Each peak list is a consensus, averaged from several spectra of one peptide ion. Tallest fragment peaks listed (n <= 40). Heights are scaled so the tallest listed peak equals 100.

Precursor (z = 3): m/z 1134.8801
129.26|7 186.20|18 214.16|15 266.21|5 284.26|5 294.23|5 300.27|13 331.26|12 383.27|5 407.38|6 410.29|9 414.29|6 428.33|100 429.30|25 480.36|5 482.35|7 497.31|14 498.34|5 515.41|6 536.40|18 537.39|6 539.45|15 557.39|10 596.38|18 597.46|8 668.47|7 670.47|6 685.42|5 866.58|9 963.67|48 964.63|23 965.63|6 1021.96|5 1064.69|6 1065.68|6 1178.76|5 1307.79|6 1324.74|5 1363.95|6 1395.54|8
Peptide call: NVEATVAATIEDKEDFTNM[Oxidation]ENTPPVIEPPSK (confidence 0.90)
Modifications: oxidation on M19
Chemical formula: C146H232N36O55S
Monoisotopic mass: 3401.6184 Da
Explained intensity: 79%
Peak identities: 129.26 [y1-H2O], 186.20 [a2], 214.16 [b2], 331.26 [y3], 410.29 [y4-H2O], 414.29 [b4], 428.33 [y4], 429.30 [y4 isotope], 482.35 [y9++], 497.31 [b5-H2O], 515.41 [b5], 539.45 [y5-H2O], 557.39 [y5], 596.38 [b6-H2O], 668.47 [b7-NH3], 670.47 [y6], 685.42 [b7], 866.58 [y8], 963.67 [y9], 964.63 [y9 isotope], 1021.96 [y18-H2O++], 1064.69 [y10], 1178.76 [y11], 1307.79 [y12], 1395.54 [y25++]

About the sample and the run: Sample origin: Zea mays. MS/MS fragmentation: HCD. MS2 resolution: low (0.5 m/z tolerance).